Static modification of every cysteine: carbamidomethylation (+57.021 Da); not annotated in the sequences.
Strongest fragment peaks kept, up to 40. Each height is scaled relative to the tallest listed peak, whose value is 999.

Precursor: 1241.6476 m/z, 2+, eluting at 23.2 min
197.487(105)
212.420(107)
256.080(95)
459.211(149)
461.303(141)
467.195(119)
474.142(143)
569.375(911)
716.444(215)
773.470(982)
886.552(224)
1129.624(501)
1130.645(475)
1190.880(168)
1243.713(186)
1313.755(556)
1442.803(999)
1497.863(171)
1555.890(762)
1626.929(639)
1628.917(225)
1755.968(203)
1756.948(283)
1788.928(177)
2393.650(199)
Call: YAYSELEALEAINEIGFPAIIR (0.90)
Chemical formula: C115H176N26O35
Calculated mass: 2481.2791 Da
Precursor mass error: +0.6 ppm
Matched intensity: 72%
Bond coverage: 10 of 21
Ions assigned:
197.487(105) none
212.420(107) none
256.080(95) none
459.211(149) internal SELE
461.303(141) none
467.195(119) b4-H2O
474.142(143) none
569.375(911) y5
716.444(215) y6
773.470(982) y7
886.552(224) y8
1129.624(501) y10
1130.645(475) none
1190.880(168) none
1243.713(186) none
1313.755(556) y12
1442.803(999) y13
1497.863(171) none
1555.890(762) y14
1626.929(639) y15
1628.917(225) none
1755.968(203) y16
1756.948(283) none
1788.928(177) none
2393.650(199) none

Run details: Sample details: organism: Helicobacter pylori. Digestion: trypsin.